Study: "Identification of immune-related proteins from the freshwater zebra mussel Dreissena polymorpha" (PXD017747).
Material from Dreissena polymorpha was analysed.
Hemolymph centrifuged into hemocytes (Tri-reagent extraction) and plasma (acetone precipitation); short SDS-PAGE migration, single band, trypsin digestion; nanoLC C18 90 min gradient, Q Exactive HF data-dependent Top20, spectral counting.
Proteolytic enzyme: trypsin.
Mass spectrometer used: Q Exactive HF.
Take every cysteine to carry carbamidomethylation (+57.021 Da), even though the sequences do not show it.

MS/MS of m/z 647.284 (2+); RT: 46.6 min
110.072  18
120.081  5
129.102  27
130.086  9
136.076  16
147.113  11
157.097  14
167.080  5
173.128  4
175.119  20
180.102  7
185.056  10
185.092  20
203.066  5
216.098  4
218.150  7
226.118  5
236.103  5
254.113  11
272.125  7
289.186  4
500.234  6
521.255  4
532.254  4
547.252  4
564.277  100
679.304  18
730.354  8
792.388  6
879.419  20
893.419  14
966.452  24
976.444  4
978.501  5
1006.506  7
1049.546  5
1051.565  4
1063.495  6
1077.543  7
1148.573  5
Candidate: DDPSSIDPYER (prob. 0.99)
Modified residues: none; Molecular formula: C54H80N14O23; Theoretical neutral mass: 1292.5521 Da; Share of listed intensity explained: 61%; Bonds covered: 7 of 10; From protein: beta-N-acetylhexosaminidase (DPMN_001001, A0A9D4MGY9); Location: 185-195; Neutral mass: 1292.553 Da; Order taken from the database: P8-E10
Fragment ions:
110.072  18 [unknown]
120.081  5 [unknown]
129.102  27 [unknown]
130.086  9 [unknown]
136.076  16 [Imm-Y]
147.113  11 [unknown]
157.097  14 [internal PS-CO]
167.080  5 [internal PS-H2O]
173.128  4 [unknown]
175.119  20 [y1]
180.102  7 [unknown]
185.056  10 [unknown]
185.092  20 [internal PS]
203.066  5 [a2]
216.098  4 [unknown]
218.150  7 [unknown]
226.118  5 [unknown]
236.103  5 [unknown]
254.113  11 [internal PSS-H2O]
272.125  7 [internal PSS]
289.186  4 [unknown]
500.234  6 [internal PSSID]
521.255  4 [unknown]
532.254  4 [y9^2]
547.252  4 [y4-NH3]
564.277  100 [y4]
679.304  18 [y5]
730.354  8 [unknown]
792.388  6 [y6]
879.419  20 [y7]
893.419  14 [unknown]
966.452  24 [y8]
976.444  4 [unknown]
978.501  5 [unknown]
1006.506  7 [unknown]
1049.546  5 [unknown]
1051.565  4 [unknown]
1063.495  6 [y9]
1077.543  7 [unknown]
1148.573  5 [unknown]
Another precursor seems to contribute: MRLEAEYLAAK, 2+, precursor 647.85. Ions: 147.11 (y1), 218.15 (y2), 289.19 (y3), 730.35 (b6), 893.42 (b7), 1006.51 (b8), 1077.54 (b9), 1148.57 (b10)